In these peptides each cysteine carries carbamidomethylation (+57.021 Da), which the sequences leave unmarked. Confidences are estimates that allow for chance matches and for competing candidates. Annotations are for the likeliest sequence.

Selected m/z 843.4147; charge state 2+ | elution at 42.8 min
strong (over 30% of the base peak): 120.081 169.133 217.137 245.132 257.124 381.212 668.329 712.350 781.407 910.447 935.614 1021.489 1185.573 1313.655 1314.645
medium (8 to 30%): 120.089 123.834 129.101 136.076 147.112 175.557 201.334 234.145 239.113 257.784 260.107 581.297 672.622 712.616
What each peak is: y1 at 147.112, y2 at 234.145, y3 at 381.212, y5 at 581.297, y6 at 668.329, y7 at 781.407, y8 at 910.447, y10 at 1185.573, y11 at 1313.655, b2 at 245.132, y1-H2O at 129.101, y9-NH3 at 1021.489, y12-H2O^2 at 712.350, a2 at 217.137, internal QQ at 257.124, internal MQ at 260.107, F immonium at 120.081
Suggested sequence: IMQQFQELSAEFSK [confident]
PTMs: none | Elemental formula: C75H116N18O24S | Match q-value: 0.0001 | Measured neutral mass: 1684.815 Da

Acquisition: Species of origin: Mus musculus. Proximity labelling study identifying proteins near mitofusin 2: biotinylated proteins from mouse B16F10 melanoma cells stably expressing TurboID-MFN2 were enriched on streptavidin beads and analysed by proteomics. Experimental condition: strain: B16F10; material: cells; genotype: stable expression of TurboID-MFN2; extract: streptavidin pull-down of biotinylated proteins. Proteins were cut into peptides with trypsin. Acquired on Q Exactive with HCD.